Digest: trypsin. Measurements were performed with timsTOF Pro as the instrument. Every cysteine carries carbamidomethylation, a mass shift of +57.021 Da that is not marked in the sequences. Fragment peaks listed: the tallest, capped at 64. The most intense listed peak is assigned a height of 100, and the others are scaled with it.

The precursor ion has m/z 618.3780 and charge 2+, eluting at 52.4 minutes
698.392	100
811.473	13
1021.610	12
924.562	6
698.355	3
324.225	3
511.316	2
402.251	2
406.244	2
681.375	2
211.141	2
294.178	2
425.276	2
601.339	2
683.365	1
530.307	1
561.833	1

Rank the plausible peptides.
ITPLIPAQGVAR (confidence 99%)

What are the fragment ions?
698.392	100 y7
811.473	13 y8
1021.610	12 y10
924.562	6 y9
698.355	3 none
324.225	3 int(PLI)
511.316	2 y10²⁺
402.251	2 y4
406.244	2 y8²⁺
681.375	2 y7-NH3
211.141	2 none
294.178	2 b3-H2O
425.276	2 b4
601.339	2 y6
683.365	1 none
530.307	1 y5
561.833	1 y11²⁺

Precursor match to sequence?
Since the calculated m/z is 618.3772, the error works out to +1.4 ppm.

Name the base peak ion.
The ion at m/z 698.392 is y7, corresponding to the last 7 residues (PAQGVAR), charge 1+.

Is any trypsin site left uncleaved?
No missed cleavages.